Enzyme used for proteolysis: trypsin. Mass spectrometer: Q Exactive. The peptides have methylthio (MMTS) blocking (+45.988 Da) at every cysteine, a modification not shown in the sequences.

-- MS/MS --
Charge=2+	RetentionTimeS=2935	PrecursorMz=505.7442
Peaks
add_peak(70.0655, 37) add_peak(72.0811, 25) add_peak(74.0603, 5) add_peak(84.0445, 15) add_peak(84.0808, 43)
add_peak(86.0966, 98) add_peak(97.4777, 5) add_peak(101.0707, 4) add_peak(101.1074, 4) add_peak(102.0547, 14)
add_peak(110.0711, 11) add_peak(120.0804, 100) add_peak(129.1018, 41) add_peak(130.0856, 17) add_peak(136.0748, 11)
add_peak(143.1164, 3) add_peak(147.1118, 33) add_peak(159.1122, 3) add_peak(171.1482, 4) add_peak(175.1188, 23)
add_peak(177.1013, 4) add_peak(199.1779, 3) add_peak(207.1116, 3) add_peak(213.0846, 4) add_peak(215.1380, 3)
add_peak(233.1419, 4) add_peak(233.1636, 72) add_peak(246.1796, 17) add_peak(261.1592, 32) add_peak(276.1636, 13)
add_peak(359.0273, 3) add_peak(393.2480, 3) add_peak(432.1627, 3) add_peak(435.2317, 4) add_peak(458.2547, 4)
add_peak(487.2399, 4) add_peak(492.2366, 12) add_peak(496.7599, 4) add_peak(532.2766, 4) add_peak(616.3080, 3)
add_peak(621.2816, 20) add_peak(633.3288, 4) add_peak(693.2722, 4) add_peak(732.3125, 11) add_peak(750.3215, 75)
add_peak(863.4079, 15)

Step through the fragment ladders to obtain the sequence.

The precursor has m/z 505.7442 and charge 2+, which gives a neutral mass of 1009.474 Da.

The y ions, taken from the C-terminus, build up from water plus a proton (19.018):
y1 175.1188: +156.1010 = R
y2 276.1636: +101.0448 = T
y4 492.2366: +216.0730 = a gap that may be D + T, or E + S (this step gives no order)
y5 621.2816: +129.0450 = E
y6 750.3215: +129.0399 = E
y7 863.4079: +113.0864 = L/I
Remainder from the last y ion to MH+: 147.07 = F

Reading, N- to C-terminus: FLEE[216.0730 Da]TR (unresolved stretches are given as masses). Mass does not tell L from I, so L stands for either.

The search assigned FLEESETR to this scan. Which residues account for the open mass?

216.0730: SE, 216.075 by calculation
Peptide mass: 1009.472 Da (calculated).

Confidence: confident
Explained peaks:
ion	m/z
y1	175.1188
y2	276.1636
y4	492.2366
y5	621.2816
y6	750.3215
y7	863.4079
b2	261.1592
y6-18	732.3125
a2	233.1636
imm T	74.0603
imm E-18	84.0445
imm L/I	86.0966
imm E	102.0547
imm F	120.0804